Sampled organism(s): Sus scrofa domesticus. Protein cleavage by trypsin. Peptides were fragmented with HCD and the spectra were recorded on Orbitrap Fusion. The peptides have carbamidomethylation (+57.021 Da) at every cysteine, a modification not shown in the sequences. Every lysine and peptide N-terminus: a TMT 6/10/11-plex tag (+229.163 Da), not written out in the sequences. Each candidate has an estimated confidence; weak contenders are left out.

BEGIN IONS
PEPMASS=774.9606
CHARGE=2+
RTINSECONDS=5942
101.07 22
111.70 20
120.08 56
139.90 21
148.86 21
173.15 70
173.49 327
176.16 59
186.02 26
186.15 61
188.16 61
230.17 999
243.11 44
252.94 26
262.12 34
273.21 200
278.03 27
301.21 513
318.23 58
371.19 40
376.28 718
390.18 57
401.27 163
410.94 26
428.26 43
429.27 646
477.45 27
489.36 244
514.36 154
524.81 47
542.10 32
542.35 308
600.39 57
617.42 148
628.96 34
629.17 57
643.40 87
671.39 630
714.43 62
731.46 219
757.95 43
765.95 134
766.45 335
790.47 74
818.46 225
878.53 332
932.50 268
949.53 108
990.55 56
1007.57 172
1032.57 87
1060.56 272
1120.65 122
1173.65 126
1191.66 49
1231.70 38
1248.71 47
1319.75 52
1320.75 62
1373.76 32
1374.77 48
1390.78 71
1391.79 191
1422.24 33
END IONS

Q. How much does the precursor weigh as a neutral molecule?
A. 1547.907 Da, where the mass equals 2 times (m/z − 1.00728).

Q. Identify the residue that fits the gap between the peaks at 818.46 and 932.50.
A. Gap of 114.04 observed, consistent with residue mass 114.04 for asparagine (N).

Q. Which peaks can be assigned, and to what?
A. y1 +K 376.28; y2 +I 489.36; y3 +Q 617.42; y4 +N 731.46; y5 +F 878.53; y6 +E 1007.57; y7 +L 1120.65; y8 +Q 1248.71; b1 +A 301.21; b2 +Q 429.27; b3 +L 542.35; b4 +E 671.39; b5 +F 818.46; b6 +N 932.50; b7 +Q 1060.56; b8 +I 1173.65; y3-NH3 600.39; y4-NH3 714.43; y6-NH3 990.55; y8-NH3 1231.70; a1 273.21; a2 401.27; a3 514.36; a4 643.40; a5 790.47; a7 1032.57; p-H2O++ 765.95; p-NH3++ 766.45; NQ internal 243.11; FN internal 262.12; QLE internal 371.19; FNQ internal 390.18; imm(Q) 101.07; imm(F) 120.08; cleaved tag 230.17

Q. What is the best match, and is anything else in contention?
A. AQLEFNQIK
Confidence: 0.99

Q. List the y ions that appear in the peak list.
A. y1, y2, y3, y4, y5, y6, y7 and y8.

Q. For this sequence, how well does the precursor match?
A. The theoretical m/z is 774.9611, which gives an error of -0.7 ppm.

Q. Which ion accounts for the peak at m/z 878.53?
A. The ion y5 accounts for m/z 878.53: the last 5 residues (FNQIK), charge 1+.